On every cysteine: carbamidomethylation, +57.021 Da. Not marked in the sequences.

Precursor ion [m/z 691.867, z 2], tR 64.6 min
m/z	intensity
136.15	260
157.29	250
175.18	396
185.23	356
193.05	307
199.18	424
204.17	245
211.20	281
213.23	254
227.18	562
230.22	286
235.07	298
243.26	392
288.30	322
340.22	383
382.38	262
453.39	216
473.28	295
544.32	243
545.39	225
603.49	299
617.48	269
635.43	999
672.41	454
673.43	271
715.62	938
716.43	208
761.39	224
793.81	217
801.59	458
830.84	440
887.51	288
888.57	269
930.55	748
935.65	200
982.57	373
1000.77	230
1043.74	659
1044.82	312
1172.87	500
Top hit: IPELEEQANALR, probability 99%
Modifications: none
Chemical formula: C59H99N17O21
Theoretical neutral mass: 1381.7201 Da
Matched intensity: 39%
From protein: Nuclease SbcCD subunit C (sbcC, Q9RT44)
Location: 334-345
Precursor neutral mass: 1381.719 Da
Assigned peaks: y1 175.18, b2 211.20, y2 288.30, b3 340.22, b4 453.39, y4 473.28, y5 544.32, y11(2+) 635.43, y6 672.41, y7 801.59, y8 930.55, y9 1043.74, y9 M+1 1044.82

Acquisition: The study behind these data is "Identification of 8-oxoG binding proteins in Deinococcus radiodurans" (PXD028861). The sample derives from Deinococcus radiodurans R1 = ATCC 13939 = DSM 20539. Sample details: strain: R1 (ATCC 13939); material: whole-cell lysate; genotype: wild type; treatment: 8-oxoG-modified RNA bait; medium: TGY; time: harvested at OD600 0.8; extract: RNA affinity pull-down eluate. enzyme=trypsin. The fragments were produced by HCD. Fragments were measured at unit resolution, so match them within 0.5 m/z.